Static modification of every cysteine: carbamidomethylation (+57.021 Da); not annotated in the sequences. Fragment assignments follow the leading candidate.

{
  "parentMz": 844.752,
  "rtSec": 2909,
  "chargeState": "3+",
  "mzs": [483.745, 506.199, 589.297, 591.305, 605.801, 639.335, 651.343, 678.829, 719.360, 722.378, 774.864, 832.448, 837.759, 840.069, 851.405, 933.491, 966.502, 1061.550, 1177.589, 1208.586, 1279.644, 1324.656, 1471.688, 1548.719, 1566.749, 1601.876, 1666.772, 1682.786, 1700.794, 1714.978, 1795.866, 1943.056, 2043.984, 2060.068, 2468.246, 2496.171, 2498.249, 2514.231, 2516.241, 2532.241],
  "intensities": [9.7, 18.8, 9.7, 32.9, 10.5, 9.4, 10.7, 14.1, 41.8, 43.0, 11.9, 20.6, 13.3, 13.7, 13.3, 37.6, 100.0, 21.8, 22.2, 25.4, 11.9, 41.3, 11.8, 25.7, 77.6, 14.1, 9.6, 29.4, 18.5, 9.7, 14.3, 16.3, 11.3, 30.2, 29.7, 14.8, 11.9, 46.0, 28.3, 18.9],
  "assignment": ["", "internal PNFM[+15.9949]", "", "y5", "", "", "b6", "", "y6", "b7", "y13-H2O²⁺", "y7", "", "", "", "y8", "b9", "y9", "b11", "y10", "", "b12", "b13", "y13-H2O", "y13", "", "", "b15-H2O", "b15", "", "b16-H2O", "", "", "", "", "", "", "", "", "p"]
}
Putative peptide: IPTQPNAPFPNFM[+15.9949]QTIQTTVDR, 90%
Molecular formula: C112H174N30O35S; Theoretical neutral mass: 2531.2479 Da; Bond coverage: 10 of 21; Protein match: Laminin subunit alpha-3 (Lama3, Q61789); Protein positions: 2607-2628; Neutral mass: 2531.234 Da; Residues whose order the peaks leave open: I1-N6, P8-F9, P10-N11, T18-R22

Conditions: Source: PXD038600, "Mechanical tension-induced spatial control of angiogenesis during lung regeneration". The analysed material came from Mus musculus. Decellularized lung ECM solubilized in SDS/Tris/DTT, sonicated, cleaned by stacking gel, 200 µg protein reduced, alkylated, trypsin-digested, C18-desalted; LC-MS/MS on Q Exactive HF. Experimental condition: strain: C57BL/6; material: lung; extract: extracellular matrix. The enzyme used for digestion was trypsin. Analysis was carried out on Q Exactive HF.